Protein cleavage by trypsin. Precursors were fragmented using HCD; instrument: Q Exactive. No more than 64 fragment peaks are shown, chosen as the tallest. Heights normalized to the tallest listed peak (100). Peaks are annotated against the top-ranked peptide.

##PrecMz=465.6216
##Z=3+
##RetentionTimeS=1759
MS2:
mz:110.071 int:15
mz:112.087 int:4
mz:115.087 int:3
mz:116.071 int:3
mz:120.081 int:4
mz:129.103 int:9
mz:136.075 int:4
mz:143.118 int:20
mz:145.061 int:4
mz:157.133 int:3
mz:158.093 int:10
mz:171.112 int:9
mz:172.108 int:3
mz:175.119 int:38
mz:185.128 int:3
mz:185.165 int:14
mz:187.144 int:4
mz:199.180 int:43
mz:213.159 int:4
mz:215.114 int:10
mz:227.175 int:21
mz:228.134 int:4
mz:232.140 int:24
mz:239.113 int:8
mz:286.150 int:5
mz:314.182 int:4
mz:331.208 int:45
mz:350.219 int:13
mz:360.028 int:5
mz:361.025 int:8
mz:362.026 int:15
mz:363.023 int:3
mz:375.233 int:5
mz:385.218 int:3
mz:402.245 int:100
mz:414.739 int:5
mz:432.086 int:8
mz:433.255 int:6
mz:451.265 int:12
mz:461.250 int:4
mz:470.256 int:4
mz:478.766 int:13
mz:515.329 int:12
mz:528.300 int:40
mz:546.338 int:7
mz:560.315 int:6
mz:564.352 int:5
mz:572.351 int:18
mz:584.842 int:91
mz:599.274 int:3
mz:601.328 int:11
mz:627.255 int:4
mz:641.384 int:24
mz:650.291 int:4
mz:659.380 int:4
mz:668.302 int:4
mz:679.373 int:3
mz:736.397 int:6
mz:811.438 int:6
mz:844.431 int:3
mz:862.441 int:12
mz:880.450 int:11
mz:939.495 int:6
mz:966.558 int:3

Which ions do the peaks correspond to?
175.119 [y1 +R], 375.233 [y3 +TV], 601.328 [y5 +PE], 414.739 [y7^2 +AR], 478.766 [y8^2 +Q], 528.300 [y9^2 +V], 584.842 [y10^2 +I], 641.384 [y11^2 +L], 227.175 [b2 +LL], 158.093 [y1-17], 811.438 [y7-17], 939.495 [y8-17], 470.256 [y8-17^2], 199.180 [a2], 112.087 [Imm-R-17]

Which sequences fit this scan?
LLIVQARPETVR
Confidence: 0.99
Other contenders: none in contention

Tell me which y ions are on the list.
y1, y3, y5, y7, y8, y9, y10 and y11.

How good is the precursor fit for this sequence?
m/z (calc) = 465.6208; error = +1.7 ppm.